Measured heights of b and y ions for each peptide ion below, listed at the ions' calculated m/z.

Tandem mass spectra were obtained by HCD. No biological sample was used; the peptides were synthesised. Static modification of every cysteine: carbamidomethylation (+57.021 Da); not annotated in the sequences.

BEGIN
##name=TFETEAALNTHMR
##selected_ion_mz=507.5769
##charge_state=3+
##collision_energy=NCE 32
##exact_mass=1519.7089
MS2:
#1 175.119 = 200 y1
#2 249.123 = 730 b2
#3 272.637 = 50 y4^2
#4 306.159 = 230 y2
#5 329.658 = 80 y5^2
#6 378.166 = 110 b3
#7 386.200 = 180 y6^2
#8 421.719 = 210 y7^2
#9 443.218 = 250 y3
#10 457.237 = 350 y8^2
#11 479.214 = 30 b4
#12 521.759 = 150 y9^2
#13 544.266 = 420 y4
#14 572.282 = 290 y10^2
#15 636.804 = 200 y11^2
#16 658.309 = 1000 y5
#17 710.338 = 30 y12^2
#18 771.393 = 880 y6
#19 842.430 = 800 y7
#20 913.467 = 700 y8
#21 1042.510 = 280 y9
#22 1143.557 = 60 y10
END

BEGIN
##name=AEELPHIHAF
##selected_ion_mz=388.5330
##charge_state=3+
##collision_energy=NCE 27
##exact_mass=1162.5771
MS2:
#1 166.086 = 850 y1
#2 201.087 = 260 b2
#3 237.123 = 160 y2
#4 312.666 = 90 y5^2
#5 330.130 = 50 b3
#6 361.193 = 1000 y6^2
#7 374.182 = 210 y3
#8 417.735 = 130 y7^2
#9 464.238 = 80 b8^2
#10 482.256 = 100 y8^2
#11 487.266 = 150 y4
#12 546.777 = 110 y9^2
#13 624.325 = 160 y5
#14 721.378 = 750 y6
#15 834.462 = 70 y7
END

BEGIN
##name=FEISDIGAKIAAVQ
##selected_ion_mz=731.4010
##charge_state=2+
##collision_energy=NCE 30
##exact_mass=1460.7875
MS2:
#1 147.076 = 680 y1
#2 246.145 = 270 y2
#3 277.118 = 1000 b2
#4 317.182 = 30 y3
#5 388.219 = 30 y4
#6 390.202 = 140 b3
#7 477.234 = 30 b4
#8 501.303 = 20 y5
#9 573.314 = 20 b11^2
#10 592.261 = 200 b5
#11 608.832 = 10 b12^2
#12 629.398 = 80 y6
#13 700.435 = 60 y7
#14 705.345 = 50 b6
#15 757.457 = 340 y8
#16 762.367 = 20 b7
#17 833.404 = 50 b8
#18 870.541 = 100 y9
#19 961.499 = 30 b9
#20 985.568 = 100 y10
#21 1072.600 = 220 y11
#22 1074.583 = 50 b10
#23 1145.620 = 60 b11
#24 1185.684 = 100 y12
#25 1216.657 = 120 b12
#26 1315.726 = 50 b13
END

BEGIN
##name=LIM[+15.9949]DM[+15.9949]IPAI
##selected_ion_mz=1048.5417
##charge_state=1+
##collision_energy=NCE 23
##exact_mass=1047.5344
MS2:
#1 300.192 = 30 y3
#2 374.211 = 20 b3
#3 413.276 = 10 y4
#4 489.238 = 30 b4
#5 560.311 = 10 y5
#6 636.273 = 300 b5
#7 749.357 = 1000 b6
#8 822.374 = 20 y7
#9 846.410 = 20 b7
#10 917.447 = 90 b8
END

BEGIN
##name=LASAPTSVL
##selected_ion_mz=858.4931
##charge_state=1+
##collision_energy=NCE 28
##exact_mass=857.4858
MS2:
#1 185.128 = 30 b2
#2 231.170 = 10 y2
#3 272.160 = 50 b3
#4 318.202 = 30 y3
#5 343.198 = 50 b4
#6 419.250 = 20 y4
#7 440.250 = 40 b5
#8 516.303 = 1000 y5
#9 541.298 = 30 b6
#10 587.340 = 100 y6
#11 628.330 = 50 b7
#12 674.372 = 20 y7
#13 727.398 = 80 b8
END

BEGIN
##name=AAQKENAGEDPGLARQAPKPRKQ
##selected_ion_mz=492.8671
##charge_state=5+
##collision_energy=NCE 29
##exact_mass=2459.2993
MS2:
#1 143.081 = 100 b2
#2 147.076 = 20 y1
#3 377.240 = 30 y6^2
#4 450.609 = 10 y12^3
#5 482.960 = 1000 y13^3
#6 521.302 = 100 y14^3
#7 528.325 = 80 y4
#8 554.839 = 30 y9^2
#9 564.316 = 50 y15^3
#10 583.324 = 190 y16^3
#11 590.357 = 30 y10^2
#12 607.003 = 40 y17^3
#13 642.321 = 50 b6
#14 645.017 = 30 y18^3
#15 646.899 = 20 y11^2
#16 675.410 = 100 y12^2
#17 688.031 = 30 y19^3
#18 723.936 = 310 y13^2
#19 730.729 = 30 y20^3
#20 753.473 = 40 y6
#21 781.450 = 50 y14^2
#22 845.971 = 20 y15^2
#23 874.482 = 30 y16^2
END

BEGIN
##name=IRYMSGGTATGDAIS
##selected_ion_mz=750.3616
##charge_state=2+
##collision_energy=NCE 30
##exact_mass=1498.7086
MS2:
#1 219.134 = 230 y2
#2 270.192 = 70 b2
#3 433.713 = 60 b8^2
#4 469.232 = 90 b9^2
#5 519.755 = 180 b10^2
#6 564.296 = 140 b4
#7 605.780 = 480 b12^2
#8 641.298 = 270 b13^2
#9 651.328 = 90 b5
#10 708.350 = 50 b6
#11 765.371 = 90 b7
#12 866.419 = 260 b8
#13 937.456 = 470 b9
#14 1038.504 = 140 b10
#15 1095.525 = 50 b11
#16 1210.552 = 520 b12
#17 1281.589 = 1000 b13
END

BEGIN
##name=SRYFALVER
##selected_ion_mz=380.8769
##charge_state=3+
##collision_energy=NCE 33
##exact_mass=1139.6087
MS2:
#1 175.119 = 570 y1
#2 202.119 = 40 y3^2
#3 244.140 = 270 b2
#4 304.162 = 430 y2
#5 403.230 = 1000 y3
#6 407.204 = 280 b3
#7 516.314 = 490 y4
#8 554.272 = 440 b4
#9 587.351 = 130 y5
#10 625.309 = 570 b5
#11 738.393 = 90 b6
END

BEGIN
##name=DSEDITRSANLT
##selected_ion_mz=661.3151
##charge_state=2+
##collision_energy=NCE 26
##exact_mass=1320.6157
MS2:
#1 120.066 = 170 y1
#2 203.066 = 180 b2
#3 233.150 = 340 y2
#4 332.109 = 140 b3
#5 347.193 = 70 y3
#6 418.230 = 20 y4
#7 447.136 = 520 b4
#8 452.704 = 20 b8^2
#9 488.223 = 90 b9^2
#10 505.262 = 30 y5
#11 545.244 = 640 b10^2
#12 560.220 = 160 b5
#13 601.786 = 710 b11^2
#14 661.363 = 370 y6
#15 762.410 = 610 y7
#16 817.369 = 210 b7
#17 875.495 = 200 y8
#18 904.401 = 90 b8
#19 975.438 = 360 b9
#20 990.521 = 290 y9
#21 1089.481 = 1000 b10
#22 1119.564 = 70 y10
#23 1202.565 = 120 b11
END

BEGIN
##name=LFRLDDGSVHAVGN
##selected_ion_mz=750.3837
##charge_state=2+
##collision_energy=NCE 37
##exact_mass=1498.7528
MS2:
#1 133.061 = 50 y1
#2 190.082 = 100 y2
#3 261.160 = 20 b2
#4 289.151 = 20 y3
#5 417.261 = 40 b3
#6 452.730 = 10 b8^2
#7 497.247 = 50 y5
#8 570.793 = 560 b10^2
#9 606.312 = 180 b11^2
#10 645.372 = 100 b5
#11 655.846 = 10 b12^2
#12 760.399 = 270 b6
#13 817.420 = 30 b7
#14 904.452 = 280 b8
#15 1003.521 = 1000 b9
#16 1140.580 = 40 b10
END

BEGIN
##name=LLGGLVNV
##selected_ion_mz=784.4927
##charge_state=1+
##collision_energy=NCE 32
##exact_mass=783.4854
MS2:
#1 227.175 = 140 b2
#2 232.129 = 220 y2
#3 284.197 = 50 b3
#4 331.198 = 120 y3
#5 341.218 = 1000 b4
#6 444.282 = 10 y4
#7 454.302 = 430 b5
#8 553.371 = 160 b6
#9 558.325 = 30 y6
#10 667.414 = 60 b7
END

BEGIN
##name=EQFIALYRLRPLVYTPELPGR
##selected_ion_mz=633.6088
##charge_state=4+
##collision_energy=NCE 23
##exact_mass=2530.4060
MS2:
#1 165.100 = 51 y3^2
#2 258.108 = 77 b2
#3 329.193 = 308 y3
#4 334.690 = 1000 y6^2
#5 385.214 = 77 y7^2
#6 442.277 = 128 y4
#7 571.320 = 77 y5
#8 610.684 = 51 y15^3
#9 622.021 = 51 b15^3
#10 648.379 = 154 y16^3
#11 668.373 = 615 y6
#12 672.058 = 718 y17^3
#13 709.753 = 410 y18^3
#14 758.776 = 1000 y19^3
#15 769.420 = 26 y7
#16 800.472 = 26 b13^2
#17 801.462 = 26 y20^3
#18 882.004 = 51 b14^2
#19 915.523 = 51 y15^2
#20 932.528 = 154 b15^2
#21 1045.575 = 26 b17^2
END